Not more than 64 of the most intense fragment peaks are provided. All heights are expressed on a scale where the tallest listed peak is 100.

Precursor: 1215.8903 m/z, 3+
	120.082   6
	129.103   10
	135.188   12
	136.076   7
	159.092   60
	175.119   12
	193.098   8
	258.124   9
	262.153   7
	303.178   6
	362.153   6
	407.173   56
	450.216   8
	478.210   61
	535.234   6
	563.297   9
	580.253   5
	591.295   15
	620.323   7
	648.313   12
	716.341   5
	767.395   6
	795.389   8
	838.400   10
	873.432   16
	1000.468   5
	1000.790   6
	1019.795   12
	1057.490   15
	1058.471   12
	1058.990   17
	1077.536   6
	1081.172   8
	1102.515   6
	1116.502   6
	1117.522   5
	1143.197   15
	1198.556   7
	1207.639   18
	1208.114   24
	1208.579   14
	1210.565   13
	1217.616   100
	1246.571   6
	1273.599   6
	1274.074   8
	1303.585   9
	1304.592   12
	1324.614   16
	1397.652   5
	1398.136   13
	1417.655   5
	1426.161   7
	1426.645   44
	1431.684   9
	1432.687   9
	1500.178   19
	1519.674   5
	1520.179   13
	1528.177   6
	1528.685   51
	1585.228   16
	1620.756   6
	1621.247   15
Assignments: {"y1": 175.119, "y2": 303.178, "y7": 873.432, "y10": 1102.515, "y12": 1246.571, "y13": 1303.585, "y14": 1431.684, "y14(2+)": 716.341, "y19(2+)": 1058.471, "y28(2+)": 1528.177, "b3": 407.173, "b4": 478.210, "b5": 591.295, "b6": 648.313, "b7": 795.389, "y15-H2O": 1528.685, "y28-NH3(2+)": 1519.674, "b13-H2O": 1397.652, "a2": 193.098, "a4": 450.216, "a5": 563.297, "a6": 620.323, "a7": 767.395, "int WA": 258.124, "imm F": 120.082, "imm Y": 136.076, "imm W": 159.092, "y13 isotope": 1304.592, "y14 isotope": 1432.687, "y28-NH3(2+) isotope": 1520.179}
Best match: GYWALGFGFTDSLDYYDKDKGGSGGDTFNAHQR
Reliability: 90%
Mods: none
Chemical formula: C164H225N43O53
Theoretical neutral mass: 3644.6233 Da
Mass error: +7.1 ppm
Matched intensity: 49%
Bond coverage: 13 of 32
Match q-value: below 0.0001
Protein: Outer membrane porin (DVU_0797, Q72DY2)
Location: 30-62
Protein's organism: Nitratidesulfovibrio vulgaris
Order taken from the database: G1-W3, G8-D14, Y15-D19, G22-S23, G24-D26, T27-H31

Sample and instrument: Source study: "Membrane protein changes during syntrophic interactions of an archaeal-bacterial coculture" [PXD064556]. Species in the dataset: Nitratidesulfovibrio vulgaris str. Hildenborough and Methanococcus maripaludis S2. Experimental condition: material: whole cells; medium: CCMA medium, anaerobic, 37 °C; time: stationary phase. Proteins were proteolysed with trypsin. Spectra from Orbitrap Exploris 480, fragmentation method HCD.